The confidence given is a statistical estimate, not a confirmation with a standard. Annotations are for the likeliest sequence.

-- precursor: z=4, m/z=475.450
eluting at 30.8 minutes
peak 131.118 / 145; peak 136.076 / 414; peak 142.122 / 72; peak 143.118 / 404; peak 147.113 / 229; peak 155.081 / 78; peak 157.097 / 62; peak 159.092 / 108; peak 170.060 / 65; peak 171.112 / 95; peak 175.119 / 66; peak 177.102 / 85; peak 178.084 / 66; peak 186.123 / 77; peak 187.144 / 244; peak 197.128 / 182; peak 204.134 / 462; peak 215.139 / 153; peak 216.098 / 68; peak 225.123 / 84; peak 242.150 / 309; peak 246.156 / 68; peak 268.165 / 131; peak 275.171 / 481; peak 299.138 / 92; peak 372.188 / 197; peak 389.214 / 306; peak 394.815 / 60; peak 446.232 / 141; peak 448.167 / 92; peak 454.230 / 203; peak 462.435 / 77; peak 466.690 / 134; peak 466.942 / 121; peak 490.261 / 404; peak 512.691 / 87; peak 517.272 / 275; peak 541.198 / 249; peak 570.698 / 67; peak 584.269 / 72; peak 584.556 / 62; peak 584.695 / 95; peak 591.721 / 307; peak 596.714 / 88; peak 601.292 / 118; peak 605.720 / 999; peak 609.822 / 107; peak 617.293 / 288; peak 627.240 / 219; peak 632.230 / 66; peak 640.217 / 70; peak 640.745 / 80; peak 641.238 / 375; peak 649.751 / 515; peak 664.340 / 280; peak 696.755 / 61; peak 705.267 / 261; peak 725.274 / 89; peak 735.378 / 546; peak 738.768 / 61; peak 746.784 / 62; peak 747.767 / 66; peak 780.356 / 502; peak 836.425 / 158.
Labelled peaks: 147.113 y1 +K; 204.134 y2 +G; 275.171 y3 +A; 389.214 y4 +N; 490.261 y5 +T; 242.150 b2 +LQ; 186.123 y2-H2O; 372.188 y4-NH3; 601.292 y6-NH3; 225.123 b2-NH3; 159.092 imm. W
ID: LQWDQGEEGEAQTNAGK, carrying a calcium ion in place of two protons (+37.947 Da) at an undetermined site - possible, 40%

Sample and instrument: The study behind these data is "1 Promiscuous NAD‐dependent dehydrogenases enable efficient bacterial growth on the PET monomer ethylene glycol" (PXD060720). The sample under study is from Paracoccus denitrificans SD1. Sample details: material: cells. Digested with trypsin. Spectra were recorded on Orbitrap Exploris 480 using HCD fragmentation.